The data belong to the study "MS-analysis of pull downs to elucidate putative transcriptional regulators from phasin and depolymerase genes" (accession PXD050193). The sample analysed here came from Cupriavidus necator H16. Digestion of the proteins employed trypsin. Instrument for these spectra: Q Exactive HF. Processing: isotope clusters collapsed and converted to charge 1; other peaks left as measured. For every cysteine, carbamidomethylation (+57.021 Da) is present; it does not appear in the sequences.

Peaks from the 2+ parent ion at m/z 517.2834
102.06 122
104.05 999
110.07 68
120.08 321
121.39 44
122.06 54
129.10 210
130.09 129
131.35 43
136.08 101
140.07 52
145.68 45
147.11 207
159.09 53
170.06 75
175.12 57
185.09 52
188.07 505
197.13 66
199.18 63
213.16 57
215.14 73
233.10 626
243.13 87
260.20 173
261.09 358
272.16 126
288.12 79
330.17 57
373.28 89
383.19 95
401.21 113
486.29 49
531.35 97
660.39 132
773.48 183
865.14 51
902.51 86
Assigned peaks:
102.06	Imm-E
104.05	Imm-M
129.10	y1-18
130.09	y1-17
147.11	y1
215.14	internal EL-28
233.10	a2
243.13	internal EL
260.20	y2
261.09	b2
272.16	internal SAL
288.12	internal ESA
330.17	internal LES
373.28	y3
531.35	y5
660.39	y6
773.48	y7
902.51	y8
Rank 1: MELESALLK, probability 0.99
Elemental formula: C45H80N10O15S
Share of listed intensity explained: 66%
Cleavages seen: 7 of 8
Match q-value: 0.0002
Taxon: Cupriavidus necator
Neutral mass: 1032.552 Da
Residues the ladder does not order: S5-A6